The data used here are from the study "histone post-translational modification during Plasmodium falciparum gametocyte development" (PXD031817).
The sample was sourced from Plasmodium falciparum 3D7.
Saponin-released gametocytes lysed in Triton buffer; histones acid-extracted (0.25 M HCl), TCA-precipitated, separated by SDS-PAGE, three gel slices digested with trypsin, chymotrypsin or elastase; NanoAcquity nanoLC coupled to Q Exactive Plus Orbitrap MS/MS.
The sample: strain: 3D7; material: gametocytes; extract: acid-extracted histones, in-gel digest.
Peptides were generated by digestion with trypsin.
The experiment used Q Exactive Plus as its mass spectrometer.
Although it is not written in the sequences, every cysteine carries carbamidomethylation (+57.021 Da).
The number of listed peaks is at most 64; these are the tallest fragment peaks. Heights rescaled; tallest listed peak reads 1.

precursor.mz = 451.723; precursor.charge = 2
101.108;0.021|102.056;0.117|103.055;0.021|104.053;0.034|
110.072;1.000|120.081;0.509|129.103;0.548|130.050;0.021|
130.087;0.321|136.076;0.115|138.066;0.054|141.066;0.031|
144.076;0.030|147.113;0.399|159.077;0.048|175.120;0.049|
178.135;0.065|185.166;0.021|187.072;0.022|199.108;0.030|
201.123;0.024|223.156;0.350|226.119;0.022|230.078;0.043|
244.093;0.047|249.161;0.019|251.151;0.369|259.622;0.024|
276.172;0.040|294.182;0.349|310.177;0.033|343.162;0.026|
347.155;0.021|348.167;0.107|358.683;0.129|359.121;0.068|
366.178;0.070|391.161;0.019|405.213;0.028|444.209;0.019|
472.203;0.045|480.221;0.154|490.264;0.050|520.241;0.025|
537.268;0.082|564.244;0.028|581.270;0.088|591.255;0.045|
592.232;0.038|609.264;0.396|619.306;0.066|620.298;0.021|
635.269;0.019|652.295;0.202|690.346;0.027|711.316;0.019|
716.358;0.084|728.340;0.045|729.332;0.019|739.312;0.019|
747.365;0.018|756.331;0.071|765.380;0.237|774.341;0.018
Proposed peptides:
- HLDNEFK (almost certain, 99%)
Modifications: none | Chemical formula: C40H59N11O13 | Bond coverage: 6 of 6 | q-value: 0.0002 | Source protein: Secreted ookinete protein, putative (PF3D7_0721700, Q8IBN4) | Residues: 30-36
Peak annotations: {"y1": 147.113, "y2": 294.182, "y4": 537.268, "y5": 652.295, "y6": 765.380, "b2": 251.151, "b3": 366.178, "b4": 480.221, "b5": 609.264, "b6": 756.331, "y1-H2O": 129.103, "y1-NH3": 130.087, "y2-H2O": 276.172, "y3-H2O": 405.213, "y4-NH3": 520.241, "y5-NH3": 635.269, "y6-H2O": 747.365, "b3-H2O": 348.167, "b5-H2O": 591.255, "b5-NH3": 592.232, "b6-NH3": 739.312, "a2": 223.156, "a5": 581.270, "a6": 728.340, "int DN": 230.078, "int NE": 244.093, "int LDN": 343.162, "int DNE": 359.121, "int NEF": 391.161, "int LDNE": 472.203, "imm. K": 101.108, "imm. E": 102.056, "imm. H": 110.072, "imm. F": 120.081}